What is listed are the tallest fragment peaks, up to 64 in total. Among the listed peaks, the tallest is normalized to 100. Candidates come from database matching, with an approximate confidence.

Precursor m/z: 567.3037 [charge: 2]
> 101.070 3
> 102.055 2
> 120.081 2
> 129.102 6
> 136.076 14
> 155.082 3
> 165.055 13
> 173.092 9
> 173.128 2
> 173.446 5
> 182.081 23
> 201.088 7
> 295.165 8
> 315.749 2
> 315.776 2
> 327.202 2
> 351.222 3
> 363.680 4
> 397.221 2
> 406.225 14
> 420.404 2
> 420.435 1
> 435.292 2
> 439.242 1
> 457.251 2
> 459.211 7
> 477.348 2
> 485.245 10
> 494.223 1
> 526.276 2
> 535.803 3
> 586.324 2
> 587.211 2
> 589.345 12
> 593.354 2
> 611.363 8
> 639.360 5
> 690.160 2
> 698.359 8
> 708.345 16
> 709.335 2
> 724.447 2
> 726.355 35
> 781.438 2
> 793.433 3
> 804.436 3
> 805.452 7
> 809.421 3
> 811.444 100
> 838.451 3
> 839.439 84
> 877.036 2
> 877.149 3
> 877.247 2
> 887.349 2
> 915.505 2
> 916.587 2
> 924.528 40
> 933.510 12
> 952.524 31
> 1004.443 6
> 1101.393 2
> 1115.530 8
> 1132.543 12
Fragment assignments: 182.08 (y1 +Y), 295.17 (y2 +L), 805.45 (y7), 933.51 (y8 +Q), 201.09 (b2 +AE), 485.25 (b4 +QR), 726.36 (b7 +PGS), 363.68 (b7^2), 839.44 (b8 +I), 952.52 (b9 +L), 915.51 (y8-18), 708.35 (b7-18), 709.34 (b7-17), 173.09 (a2), 457.25 (a4), 698.36 (a7), 811.44 (a8), 924.53 (a9), 155.08 (int. PG), 439.24 (int. QRPG), 101.07 (Imm-Q), 102.06 (Imm-E), 136.08 (Imm-Y)
Suggested sequence: AEQRPGSILY [confident, 99%]
Elemental formula: C50H80N14O16
Monoisotopic mass: 1132.5877 Da
Error: +4.6 ppm
Matched intensity: 73%
Bonds covered: 6 of 9
Order not shown by the fragments: A1-E2, P5-S7

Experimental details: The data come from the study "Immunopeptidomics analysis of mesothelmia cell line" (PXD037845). The sample is from Homo sapiens. Digestion enzyme: none used. Instrument used: Orbitrap Fusion.